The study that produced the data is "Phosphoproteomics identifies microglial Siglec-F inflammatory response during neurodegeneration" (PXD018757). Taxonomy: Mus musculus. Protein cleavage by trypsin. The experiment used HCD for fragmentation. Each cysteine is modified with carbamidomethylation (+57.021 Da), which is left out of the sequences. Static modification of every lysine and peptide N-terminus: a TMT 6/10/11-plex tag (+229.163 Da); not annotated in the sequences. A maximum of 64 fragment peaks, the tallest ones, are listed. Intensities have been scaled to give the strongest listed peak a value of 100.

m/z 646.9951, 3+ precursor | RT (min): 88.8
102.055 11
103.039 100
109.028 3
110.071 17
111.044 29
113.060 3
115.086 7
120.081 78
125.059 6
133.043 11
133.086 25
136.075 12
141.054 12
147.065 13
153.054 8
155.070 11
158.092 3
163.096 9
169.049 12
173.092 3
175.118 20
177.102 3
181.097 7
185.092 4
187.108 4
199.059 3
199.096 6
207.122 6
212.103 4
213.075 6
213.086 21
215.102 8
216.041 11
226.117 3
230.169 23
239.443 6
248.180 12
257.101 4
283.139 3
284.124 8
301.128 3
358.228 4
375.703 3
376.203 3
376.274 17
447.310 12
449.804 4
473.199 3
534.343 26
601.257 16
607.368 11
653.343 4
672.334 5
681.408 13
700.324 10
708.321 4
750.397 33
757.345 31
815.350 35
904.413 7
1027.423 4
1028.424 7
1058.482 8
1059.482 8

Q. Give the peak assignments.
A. 175.12 y1 +R; 653.34 y5; 750.40 y6 +P; 375.70 y6²⁺; 358.23 b1 +Q; 601.26 b2 +Y[Phospho]; 700.32 b3 +V; 757.35 b4 +G; 904.41 b5 +F; 158.09 y1-NH3; 1058.48 b7-H2O; 672.33 a3; 110.07 immonium H; 120.08 immonium F; 136.08 immonium Y; 216.04 immonium Y(ph); 230.17 whole tag; 1059.48 b7-H2O+i

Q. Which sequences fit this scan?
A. QY[Phospho]VGFATLPNQVHR (prob. 0.99)

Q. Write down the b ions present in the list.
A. b1, b2, b3, b4 and b5.

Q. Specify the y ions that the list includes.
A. y1, y5 and y6.

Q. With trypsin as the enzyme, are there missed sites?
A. No missed sites.